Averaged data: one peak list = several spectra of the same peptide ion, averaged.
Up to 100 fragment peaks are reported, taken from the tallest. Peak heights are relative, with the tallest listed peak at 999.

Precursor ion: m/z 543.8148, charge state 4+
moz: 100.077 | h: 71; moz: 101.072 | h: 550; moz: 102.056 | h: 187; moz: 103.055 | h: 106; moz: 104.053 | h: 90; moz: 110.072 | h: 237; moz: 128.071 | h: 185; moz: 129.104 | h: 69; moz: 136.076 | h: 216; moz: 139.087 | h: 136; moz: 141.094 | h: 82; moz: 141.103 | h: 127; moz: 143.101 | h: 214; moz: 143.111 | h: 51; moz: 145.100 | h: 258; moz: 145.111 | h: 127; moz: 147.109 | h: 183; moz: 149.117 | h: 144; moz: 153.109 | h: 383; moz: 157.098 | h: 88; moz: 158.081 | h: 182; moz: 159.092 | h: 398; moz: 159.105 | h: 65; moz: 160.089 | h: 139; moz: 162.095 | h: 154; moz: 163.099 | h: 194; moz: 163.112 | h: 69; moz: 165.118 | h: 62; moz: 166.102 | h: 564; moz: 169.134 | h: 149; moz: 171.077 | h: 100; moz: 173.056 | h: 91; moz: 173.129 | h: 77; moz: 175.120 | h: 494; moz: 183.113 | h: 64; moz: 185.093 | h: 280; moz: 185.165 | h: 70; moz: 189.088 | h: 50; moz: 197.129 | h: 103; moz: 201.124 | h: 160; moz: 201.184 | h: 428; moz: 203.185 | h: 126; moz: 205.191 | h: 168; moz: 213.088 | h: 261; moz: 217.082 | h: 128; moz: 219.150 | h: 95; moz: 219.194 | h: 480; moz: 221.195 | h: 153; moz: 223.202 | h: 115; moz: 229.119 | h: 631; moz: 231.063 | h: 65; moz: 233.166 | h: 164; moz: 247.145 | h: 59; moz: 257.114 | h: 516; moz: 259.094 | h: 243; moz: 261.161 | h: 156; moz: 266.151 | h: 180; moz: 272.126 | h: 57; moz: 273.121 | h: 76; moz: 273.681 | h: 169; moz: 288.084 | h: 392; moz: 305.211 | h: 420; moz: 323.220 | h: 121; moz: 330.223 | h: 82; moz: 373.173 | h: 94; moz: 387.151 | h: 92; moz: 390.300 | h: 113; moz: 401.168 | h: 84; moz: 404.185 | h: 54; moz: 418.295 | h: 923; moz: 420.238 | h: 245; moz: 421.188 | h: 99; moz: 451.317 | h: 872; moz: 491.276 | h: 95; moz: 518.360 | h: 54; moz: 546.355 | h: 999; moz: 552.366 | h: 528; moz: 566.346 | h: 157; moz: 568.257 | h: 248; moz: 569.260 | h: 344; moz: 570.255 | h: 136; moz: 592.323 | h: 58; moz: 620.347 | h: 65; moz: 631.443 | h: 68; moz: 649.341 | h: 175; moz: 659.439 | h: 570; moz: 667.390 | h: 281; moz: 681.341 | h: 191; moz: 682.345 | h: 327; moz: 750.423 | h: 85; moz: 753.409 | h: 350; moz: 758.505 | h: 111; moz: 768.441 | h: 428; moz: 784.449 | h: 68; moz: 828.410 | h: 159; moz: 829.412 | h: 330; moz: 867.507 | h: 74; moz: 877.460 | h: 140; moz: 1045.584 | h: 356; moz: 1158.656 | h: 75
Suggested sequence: [iTRAQ8plex]-IQLVGDDLFVTN[Deamidated]TK[iTRAQ8plex] (very high, 99%)
Elemental formula: C84[13C]14H162N22[15N]2O30
Share of listed intensity explained: 33%
Taxon: Escherichia coli
Order not fixed by the main ion series: G5-D7
Assigned peaks:
101.072 Imm-Q
272.126 internal-VGD
288.084 internal-GDD
305.211 whole tag
387.151 internal-VGDD
390.300 a1
401.168 internal-GDDL
418.295 b1
451.317 y1
518.360 a2
546.355 b2
552.366 y2
631.443 a3
659.439 b3
667.390 y3
750.423 y4-H2O
758.505 b4
768.441 y4
867.507 y5
1045.584 b7
1158.656 b8

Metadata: Material from Escherichia coli was analysed. For these spectra the fragmentation method was HCD.